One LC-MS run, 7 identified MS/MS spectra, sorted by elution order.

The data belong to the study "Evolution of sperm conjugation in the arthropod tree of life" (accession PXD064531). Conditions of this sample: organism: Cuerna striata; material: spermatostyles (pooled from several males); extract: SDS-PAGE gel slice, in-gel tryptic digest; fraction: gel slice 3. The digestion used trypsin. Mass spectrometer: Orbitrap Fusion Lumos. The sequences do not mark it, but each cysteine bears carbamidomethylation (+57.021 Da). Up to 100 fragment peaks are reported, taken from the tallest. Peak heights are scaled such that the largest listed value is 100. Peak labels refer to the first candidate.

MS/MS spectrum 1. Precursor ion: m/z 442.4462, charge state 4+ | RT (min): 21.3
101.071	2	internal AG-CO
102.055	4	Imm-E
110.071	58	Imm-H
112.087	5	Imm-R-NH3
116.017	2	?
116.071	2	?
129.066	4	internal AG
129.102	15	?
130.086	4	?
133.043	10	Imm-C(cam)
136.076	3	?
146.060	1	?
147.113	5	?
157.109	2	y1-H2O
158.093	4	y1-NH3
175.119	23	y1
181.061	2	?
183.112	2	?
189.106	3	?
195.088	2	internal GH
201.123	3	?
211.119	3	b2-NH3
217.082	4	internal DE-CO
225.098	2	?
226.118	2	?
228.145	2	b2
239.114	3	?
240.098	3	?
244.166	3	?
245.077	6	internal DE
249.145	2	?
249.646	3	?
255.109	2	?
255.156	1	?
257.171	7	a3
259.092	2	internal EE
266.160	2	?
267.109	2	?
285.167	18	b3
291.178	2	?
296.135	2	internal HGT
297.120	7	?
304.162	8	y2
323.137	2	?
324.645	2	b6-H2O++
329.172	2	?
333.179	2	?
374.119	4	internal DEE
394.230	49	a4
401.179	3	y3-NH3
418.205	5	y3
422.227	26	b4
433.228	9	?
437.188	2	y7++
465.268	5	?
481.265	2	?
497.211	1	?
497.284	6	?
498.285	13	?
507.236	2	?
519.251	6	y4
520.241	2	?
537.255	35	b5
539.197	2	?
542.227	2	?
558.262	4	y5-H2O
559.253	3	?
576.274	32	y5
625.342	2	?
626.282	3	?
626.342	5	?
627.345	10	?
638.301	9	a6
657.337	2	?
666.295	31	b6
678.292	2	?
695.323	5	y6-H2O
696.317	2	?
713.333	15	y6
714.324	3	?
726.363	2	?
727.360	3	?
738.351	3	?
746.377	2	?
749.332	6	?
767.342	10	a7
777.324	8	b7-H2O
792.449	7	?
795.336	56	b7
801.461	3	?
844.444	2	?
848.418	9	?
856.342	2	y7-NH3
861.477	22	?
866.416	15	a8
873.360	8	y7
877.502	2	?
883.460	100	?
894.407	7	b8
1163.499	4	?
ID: RAGHDEEVCHGTNER, almost certain

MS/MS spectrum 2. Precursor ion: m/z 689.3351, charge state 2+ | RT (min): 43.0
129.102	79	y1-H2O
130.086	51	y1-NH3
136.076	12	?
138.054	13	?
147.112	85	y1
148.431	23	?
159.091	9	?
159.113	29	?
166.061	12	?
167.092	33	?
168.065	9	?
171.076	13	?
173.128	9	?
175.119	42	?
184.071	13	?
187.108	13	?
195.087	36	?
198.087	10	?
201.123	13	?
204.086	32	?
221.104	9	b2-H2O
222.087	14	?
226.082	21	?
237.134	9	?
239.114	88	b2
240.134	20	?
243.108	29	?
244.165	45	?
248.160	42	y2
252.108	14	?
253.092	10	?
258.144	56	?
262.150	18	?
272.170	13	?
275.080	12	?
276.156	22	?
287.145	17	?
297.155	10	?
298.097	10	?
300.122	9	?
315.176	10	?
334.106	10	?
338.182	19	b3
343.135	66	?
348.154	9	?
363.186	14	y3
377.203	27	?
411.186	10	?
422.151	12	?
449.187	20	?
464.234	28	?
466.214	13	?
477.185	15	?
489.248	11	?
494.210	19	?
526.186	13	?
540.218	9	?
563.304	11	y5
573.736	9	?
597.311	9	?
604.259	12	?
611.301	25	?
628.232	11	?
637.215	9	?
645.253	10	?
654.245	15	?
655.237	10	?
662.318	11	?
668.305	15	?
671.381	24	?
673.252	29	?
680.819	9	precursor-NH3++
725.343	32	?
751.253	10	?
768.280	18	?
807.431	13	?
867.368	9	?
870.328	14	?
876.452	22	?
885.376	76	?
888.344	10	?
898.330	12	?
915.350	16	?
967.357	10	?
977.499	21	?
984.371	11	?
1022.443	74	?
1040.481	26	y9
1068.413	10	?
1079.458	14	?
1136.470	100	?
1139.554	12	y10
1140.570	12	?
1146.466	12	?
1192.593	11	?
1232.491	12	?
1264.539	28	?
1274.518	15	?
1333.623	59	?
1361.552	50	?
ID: THVDNTFTVDTK, almost certain
Protein: Filamin (g.36524, A0A1B6GCS1)

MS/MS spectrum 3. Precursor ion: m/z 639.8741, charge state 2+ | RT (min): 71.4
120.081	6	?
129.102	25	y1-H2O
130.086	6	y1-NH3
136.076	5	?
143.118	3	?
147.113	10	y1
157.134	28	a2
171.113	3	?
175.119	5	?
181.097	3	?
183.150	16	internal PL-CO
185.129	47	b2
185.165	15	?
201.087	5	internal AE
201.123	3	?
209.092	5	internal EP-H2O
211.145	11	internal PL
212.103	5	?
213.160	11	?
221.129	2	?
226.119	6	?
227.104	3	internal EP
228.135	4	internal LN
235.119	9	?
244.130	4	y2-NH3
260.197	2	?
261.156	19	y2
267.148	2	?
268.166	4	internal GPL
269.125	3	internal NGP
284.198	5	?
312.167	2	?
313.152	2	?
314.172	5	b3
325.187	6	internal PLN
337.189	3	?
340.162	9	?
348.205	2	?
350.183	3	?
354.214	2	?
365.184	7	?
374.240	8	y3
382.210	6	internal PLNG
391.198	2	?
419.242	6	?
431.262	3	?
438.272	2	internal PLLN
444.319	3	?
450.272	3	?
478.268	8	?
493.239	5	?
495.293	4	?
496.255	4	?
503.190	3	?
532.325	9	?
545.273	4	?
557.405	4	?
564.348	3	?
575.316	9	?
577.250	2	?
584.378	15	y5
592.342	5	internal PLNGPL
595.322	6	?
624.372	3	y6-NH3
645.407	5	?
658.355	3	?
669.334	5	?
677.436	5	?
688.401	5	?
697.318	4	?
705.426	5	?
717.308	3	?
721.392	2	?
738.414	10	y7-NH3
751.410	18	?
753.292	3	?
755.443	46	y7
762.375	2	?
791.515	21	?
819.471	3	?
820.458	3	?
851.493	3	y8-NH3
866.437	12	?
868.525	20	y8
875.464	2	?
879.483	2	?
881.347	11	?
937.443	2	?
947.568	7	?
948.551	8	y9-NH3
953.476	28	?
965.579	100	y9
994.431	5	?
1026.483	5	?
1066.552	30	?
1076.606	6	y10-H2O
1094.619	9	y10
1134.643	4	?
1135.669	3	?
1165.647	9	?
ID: LAEPLNGPLLNK, almost certain
Protein: Nitrilase and fragile histidine triad fusion protein NitFhit (g.22834, A0A1B6F7C5)
Probably mixed in: LVLSDGVVYASR, 2+, precursor 639.86. Ions: 175.119 is y1, 213.160 is b2, 496.255 is y4, 595.322 is y5, 751.410 is y7, 866.437 is y8, 953.476 is y9, 1066.552 is y10

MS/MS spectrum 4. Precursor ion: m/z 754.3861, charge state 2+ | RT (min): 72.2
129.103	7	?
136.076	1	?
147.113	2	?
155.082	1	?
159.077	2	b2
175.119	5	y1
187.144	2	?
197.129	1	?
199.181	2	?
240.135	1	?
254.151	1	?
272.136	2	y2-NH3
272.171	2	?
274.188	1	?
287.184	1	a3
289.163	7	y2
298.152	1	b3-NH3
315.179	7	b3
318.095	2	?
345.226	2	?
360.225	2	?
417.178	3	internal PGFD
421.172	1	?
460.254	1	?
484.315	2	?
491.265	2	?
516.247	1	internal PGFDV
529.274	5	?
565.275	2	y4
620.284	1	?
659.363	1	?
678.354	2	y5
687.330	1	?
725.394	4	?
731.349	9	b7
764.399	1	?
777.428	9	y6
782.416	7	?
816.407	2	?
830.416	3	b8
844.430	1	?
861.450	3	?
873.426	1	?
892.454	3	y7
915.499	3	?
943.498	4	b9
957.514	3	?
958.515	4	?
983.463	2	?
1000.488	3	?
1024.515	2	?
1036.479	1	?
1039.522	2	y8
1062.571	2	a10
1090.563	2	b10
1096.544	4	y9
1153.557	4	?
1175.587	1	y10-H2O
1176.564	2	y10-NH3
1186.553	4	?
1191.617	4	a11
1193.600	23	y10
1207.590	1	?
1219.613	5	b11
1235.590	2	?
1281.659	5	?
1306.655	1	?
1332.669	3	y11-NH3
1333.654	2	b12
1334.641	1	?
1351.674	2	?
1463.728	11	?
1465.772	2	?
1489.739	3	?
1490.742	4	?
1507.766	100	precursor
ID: TGRPGFDVIFENR, almost certain
Protein: Enoyl reductase (ER) domain-containing protein (g.39783, A0A1B6EYR4)
Probably mixed in: LLKEYQELMNVK, 2+, precursor 754.41. Ions: 147.113 is y1, 360.225 is y3, 484.315 is b4, 491.265 is y4, 861.450 is y7, 1024.515 is y8, 1153.557 is y9, 1281.659 is y10

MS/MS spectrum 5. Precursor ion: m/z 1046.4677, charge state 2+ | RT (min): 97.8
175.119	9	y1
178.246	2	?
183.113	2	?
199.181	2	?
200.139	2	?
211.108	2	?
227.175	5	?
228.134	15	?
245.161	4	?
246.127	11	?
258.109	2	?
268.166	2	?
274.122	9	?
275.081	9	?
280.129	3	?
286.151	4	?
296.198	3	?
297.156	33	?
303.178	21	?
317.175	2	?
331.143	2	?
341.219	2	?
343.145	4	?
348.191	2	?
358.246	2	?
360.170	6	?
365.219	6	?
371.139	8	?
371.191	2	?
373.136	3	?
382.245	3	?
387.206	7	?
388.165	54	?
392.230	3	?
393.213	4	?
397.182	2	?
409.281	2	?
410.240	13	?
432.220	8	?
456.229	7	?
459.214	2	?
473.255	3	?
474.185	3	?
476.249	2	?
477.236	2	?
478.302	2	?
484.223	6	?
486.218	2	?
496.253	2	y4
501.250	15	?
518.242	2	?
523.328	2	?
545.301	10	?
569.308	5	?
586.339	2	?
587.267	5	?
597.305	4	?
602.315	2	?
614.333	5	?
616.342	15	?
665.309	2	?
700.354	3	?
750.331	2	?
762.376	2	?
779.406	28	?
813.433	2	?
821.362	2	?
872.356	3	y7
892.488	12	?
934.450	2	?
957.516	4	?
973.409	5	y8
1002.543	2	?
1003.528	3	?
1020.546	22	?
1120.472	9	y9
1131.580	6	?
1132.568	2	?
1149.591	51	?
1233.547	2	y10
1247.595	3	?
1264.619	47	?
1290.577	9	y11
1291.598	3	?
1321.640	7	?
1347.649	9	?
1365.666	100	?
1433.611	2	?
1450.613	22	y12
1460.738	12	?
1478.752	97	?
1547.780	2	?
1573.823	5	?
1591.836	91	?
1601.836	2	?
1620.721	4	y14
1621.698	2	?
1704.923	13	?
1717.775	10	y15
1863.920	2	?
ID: WTSPGICGLFTCSESSFR, highly likely
Probably mixed in: LNCILLTDEQIYALEQR, 2+, precursor 1046.54. Ions: 228.134 is b2, 303.178 is y2, 388.165 is b3, 432.220 is y3, 501.250 is b4, 545.301 is y4, 614.333 is b5, 616.342 is y5, 779.406 is y6, 892.488 is y7, 1020.546 is y8, 1149.591 is y9, 1264.619 is y10, 1365.666 is y11, 1478.752 is y12, 1547.780 is b13, 1591.836 is y13, 1704.923 is y14

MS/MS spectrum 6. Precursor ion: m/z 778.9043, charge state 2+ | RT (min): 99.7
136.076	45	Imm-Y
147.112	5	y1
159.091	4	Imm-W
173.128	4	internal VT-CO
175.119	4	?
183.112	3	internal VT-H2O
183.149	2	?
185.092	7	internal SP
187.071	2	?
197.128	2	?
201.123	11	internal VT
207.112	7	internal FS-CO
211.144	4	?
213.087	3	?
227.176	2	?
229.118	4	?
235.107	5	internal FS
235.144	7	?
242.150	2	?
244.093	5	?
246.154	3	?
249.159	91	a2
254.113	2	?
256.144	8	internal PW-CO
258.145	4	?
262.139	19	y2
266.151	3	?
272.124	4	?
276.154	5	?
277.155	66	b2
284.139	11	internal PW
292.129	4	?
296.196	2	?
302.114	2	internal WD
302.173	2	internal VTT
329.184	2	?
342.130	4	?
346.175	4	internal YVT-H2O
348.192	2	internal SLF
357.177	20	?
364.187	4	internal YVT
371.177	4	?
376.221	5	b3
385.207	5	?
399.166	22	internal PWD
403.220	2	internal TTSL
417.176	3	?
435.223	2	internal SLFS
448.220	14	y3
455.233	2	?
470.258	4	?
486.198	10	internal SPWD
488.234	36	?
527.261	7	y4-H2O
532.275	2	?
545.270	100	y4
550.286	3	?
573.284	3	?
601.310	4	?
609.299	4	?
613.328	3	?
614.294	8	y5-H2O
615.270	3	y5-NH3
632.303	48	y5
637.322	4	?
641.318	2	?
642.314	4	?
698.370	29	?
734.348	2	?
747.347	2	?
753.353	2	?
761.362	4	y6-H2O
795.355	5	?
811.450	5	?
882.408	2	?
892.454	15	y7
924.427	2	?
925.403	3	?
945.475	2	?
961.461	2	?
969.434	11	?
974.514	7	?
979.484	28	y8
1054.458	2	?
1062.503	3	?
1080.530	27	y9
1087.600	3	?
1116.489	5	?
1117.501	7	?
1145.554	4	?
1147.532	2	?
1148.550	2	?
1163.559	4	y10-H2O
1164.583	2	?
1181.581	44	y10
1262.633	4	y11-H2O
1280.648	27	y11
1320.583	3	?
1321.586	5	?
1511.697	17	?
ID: LYVTTSLFSPWDK, almost certain
Probably mixed in: LDQLIYIPLPDEK, 2+, precursor 778.93. Ions: 229.118 is b2, 276.154 is y2, 357.177 is b3, 470.258 is b4, 488.234 is y4, 698.370 is y6, 811.450 is y7, 974.514 is y8, 1087.600 is y9

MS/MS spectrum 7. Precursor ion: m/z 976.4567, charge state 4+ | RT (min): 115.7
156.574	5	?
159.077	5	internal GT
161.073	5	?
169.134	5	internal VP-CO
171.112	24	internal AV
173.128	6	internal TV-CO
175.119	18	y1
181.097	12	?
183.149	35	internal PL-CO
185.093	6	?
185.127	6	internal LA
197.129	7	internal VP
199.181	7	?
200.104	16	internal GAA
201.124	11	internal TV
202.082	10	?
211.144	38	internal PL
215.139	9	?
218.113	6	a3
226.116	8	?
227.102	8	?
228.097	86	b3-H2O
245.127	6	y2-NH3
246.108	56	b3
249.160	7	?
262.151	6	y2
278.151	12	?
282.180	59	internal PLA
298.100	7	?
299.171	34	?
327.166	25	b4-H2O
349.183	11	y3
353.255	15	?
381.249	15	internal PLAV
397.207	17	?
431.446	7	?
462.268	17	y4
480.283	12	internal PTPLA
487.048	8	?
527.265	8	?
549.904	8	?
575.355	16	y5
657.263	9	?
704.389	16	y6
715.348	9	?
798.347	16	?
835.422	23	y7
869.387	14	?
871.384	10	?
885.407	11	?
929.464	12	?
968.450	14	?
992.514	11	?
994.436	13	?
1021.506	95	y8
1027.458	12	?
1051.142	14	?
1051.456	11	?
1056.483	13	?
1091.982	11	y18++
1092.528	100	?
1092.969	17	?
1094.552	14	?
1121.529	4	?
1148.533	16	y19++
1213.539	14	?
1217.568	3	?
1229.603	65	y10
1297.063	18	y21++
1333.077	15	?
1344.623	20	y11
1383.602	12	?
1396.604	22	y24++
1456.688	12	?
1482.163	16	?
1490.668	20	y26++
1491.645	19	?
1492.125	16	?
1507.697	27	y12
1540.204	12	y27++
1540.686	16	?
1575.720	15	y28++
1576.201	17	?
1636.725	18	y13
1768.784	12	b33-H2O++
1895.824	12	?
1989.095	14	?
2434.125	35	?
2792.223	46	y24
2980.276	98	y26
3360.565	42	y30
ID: SGTVPTPLAVGMGAACHIASQEMEYDHAWMELLSSR, almost certain